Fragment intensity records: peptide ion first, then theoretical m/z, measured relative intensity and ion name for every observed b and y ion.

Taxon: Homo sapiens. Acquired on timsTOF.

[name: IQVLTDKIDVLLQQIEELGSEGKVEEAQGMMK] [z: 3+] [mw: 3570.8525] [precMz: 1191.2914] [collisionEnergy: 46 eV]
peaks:
- 1480.677   28 y14
- 1022.465   42 y9
- 911.556   49 b8
- 861.906   100 y16²⁺
- 794.354   44 y7
- 670.377   86 b6
- 619.871   59 b11²⁺
- 594.274   63 y5

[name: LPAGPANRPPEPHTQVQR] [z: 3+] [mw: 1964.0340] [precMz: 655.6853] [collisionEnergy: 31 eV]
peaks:
- 1100.585   41 b11
- 1091.559   85 y9
- 926.482   100 y17²⁺
- 895.968   90 b17²⁺
- 877.956   67 y16²⁺
- 842.437   91 y15²⁺
- 813.927   88 y14²⁺
- 631.352   27 y5
- 339.203   95 b4

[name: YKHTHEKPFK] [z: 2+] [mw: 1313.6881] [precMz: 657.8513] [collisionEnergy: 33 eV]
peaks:
- 1023.537   60 y8
- 924.469   45 b7
- 886.478   100 y7
- 796.374   41 b6
- 785.430   44 y6
- 530.272   69 b4
- 519.329   60 y4
- 391.234   85 y3

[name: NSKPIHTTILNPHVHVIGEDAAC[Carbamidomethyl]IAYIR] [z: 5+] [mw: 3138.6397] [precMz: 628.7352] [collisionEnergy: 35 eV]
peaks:
- 1105.636   82 b10
- 1102.085   82 b20²⁺
- 1044.571   94 b19²⁺
- 992.552   21 b9
- 937.492   77 y8
- 894.997   57 b16²⁺
- 866.455   59 y7
- 795.418   92 y6
- 776.933   66 b14²⁺
- 677.373   35 b6
- 635.388   97 y5
- 610.343   89 b11²⁺
- 553.322   100 b10²⁺
- 522.303   70 y4
- 451.266   80 y3
- 427.230   75 b4
- 288.203   30 y2

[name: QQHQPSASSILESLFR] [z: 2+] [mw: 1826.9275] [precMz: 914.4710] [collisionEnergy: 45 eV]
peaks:
- 1434.759   10 y13
- 1393.671   63 b13
- 1306.700   72 y12
- 1209.647   38 y11
- 1064.512   100 b10
- 651.346   37 y5
- 522.303   54 y4
- 522.242   36 b4
- 394.183   69 b3